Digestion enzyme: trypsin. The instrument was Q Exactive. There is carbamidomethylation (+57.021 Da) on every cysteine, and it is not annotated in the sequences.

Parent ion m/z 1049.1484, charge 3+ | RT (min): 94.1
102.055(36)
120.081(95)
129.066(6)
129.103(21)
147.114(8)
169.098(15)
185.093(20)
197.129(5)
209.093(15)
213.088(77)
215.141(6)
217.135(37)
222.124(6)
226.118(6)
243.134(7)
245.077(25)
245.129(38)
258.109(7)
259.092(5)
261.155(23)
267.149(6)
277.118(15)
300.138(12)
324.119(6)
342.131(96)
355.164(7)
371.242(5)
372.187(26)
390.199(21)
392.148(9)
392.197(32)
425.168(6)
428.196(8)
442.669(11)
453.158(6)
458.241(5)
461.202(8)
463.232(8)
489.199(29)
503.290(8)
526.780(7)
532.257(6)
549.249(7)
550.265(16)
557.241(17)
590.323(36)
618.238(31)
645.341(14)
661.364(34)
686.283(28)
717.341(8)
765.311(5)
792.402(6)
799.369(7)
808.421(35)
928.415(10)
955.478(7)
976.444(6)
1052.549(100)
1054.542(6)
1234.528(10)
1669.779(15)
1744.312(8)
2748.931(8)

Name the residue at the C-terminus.
Lysine [K].

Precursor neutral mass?
From (m/z − 1.00728) × 3 we get 3144.423 Da.

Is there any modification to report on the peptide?
None to report.

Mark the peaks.
Imm-E at 102.055, Imm-F at 120.081, y1-H2O at 129.103, y1 at 147.114, GAE internal at 258.109, y2 at 261.155, PAM internal at 300.138, EPD-H2O internal at 324.119, EPD internal at 342.131, y3-H2O at 372.187, y3 at 390.199, DEF internal at 392.148, PFF internal at 392.197, PAMGA internal at 428.196, PFFA internal at 463.232, PDEF internal at 489.199, y4 at 503.290, y9++ at 526.780, b5 at 549.249, PFFAS internal at 550.265, PAMGAE internal at 557.241, y5 at 590.323, y6 at 661.364, b7 at 717.341, y7 at 808.421, y8 at 955.478, b10 at 976.444, y9 at 1052.549, b12 at 1234.528, y14 at 1669.779

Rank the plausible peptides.
IAFGCPAMGAEELEPDEFEPFFASIENK
Confidence: confident, 99%

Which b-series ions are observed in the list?
b5, b7, b10 and b12.